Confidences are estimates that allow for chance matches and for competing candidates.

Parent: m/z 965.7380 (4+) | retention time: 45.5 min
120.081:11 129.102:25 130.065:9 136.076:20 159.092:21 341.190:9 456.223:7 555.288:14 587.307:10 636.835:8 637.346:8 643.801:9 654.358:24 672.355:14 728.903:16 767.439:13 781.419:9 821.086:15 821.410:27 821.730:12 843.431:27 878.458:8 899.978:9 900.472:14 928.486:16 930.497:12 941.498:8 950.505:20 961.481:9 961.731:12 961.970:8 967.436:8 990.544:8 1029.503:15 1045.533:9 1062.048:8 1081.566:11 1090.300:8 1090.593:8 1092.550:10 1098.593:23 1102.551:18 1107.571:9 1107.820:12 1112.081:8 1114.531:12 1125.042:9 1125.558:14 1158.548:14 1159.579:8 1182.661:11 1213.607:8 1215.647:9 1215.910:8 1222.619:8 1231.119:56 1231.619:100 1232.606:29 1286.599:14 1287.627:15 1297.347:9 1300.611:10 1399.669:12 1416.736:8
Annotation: 120.081: imm F | 129.102: y1-H2O | 136.076: imm Y | 159.092: imm W | 643.801: b11++ | 781.419: y7 | 821.086: y22+++ | 843.431: b8 | 928.486: y8 | 961.481: p-NH3++++ | 961.731: p-NH3++++ M+1 | 1029.503: b9 | 1081.566: y19++ | 1098.593: y10 | 1158.548: b10 | 1222.619: y22-NH3++ | 1231.119: y22++ | 1231.619: y22++ M+1 | 1286.599: b11 | 1287.627: b22-H2O++ | 1399.669: b12
Peptide call: KTEEGLNAWEQLPDSPMKSYWTAVGLFNKGSFTK, probability 90%
Molecular formula: C176H263N43O53S
Theoretical neutral mass: 3858.8927 Da
Intensity explained: 47%
From protein: TPR repeat-containing protein (Amuc_0466, B2UNJ2)
Precursor neutral mass: 3858.923 Da
Stretches of unproven order: K1-A8, P13-S15, P16-V24, G25-L26, N28-K34

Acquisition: Sample species: Akkermansia muciniphila ATCC BAA-835. Experimental condition: strain: MucT (ATCC BAA-835); material: cells; medium: basal medium; treatment: vehicle control; time: 21 h. Peptides were produced with trypsin as the protease. Fragmentation by HCD; spectra measured on Orbitrap Exploris 480.